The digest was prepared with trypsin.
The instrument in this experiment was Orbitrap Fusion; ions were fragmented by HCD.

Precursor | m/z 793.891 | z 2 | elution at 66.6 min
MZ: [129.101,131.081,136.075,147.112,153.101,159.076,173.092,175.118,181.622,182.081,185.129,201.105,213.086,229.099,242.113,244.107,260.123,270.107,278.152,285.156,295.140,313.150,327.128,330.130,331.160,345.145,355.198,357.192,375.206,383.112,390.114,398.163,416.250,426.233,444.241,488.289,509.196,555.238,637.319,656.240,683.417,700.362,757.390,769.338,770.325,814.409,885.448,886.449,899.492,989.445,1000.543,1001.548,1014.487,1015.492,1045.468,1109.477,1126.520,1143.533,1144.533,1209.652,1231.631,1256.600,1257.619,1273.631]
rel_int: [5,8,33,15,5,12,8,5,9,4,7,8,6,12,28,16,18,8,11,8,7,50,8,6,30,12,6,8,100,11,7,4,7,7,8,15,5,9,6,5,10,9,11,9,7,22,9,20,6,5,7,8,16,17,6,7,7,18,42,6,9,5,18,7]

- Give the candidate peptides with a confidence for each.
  {"SATAIEEAGGPDIPMK": 0.99}

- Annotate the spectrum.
  129.101 y1-H2O
131.081 a2
147.112 y1
159.076 b2
173.092 internal AT
185.129 internal AI
201.105 internal PM-CO
213.086 internal PD
229.099 internal PM
242.113 b3-H2O
260.123 b3
270.107 internal GPD
278.152 y2
313.150 b4-H2O
327.128 internal GGPD
330.130 internal EEA
331.160 b4
357.192 y3-H2O
375.206 y3
416.250 a5
426.233 b5-H2O
444.241 b5
488.289 y4
700.362 y6
757.390 y7
814.409 y8
885.448 y9
1014.487 y10
1015.492 y10 13C
1143.533 y11

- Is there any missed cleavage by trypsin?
  None were missed.

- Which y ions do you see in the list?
  y1, y2, y3, y4, y6, y7, y8, y9, y10 and y11.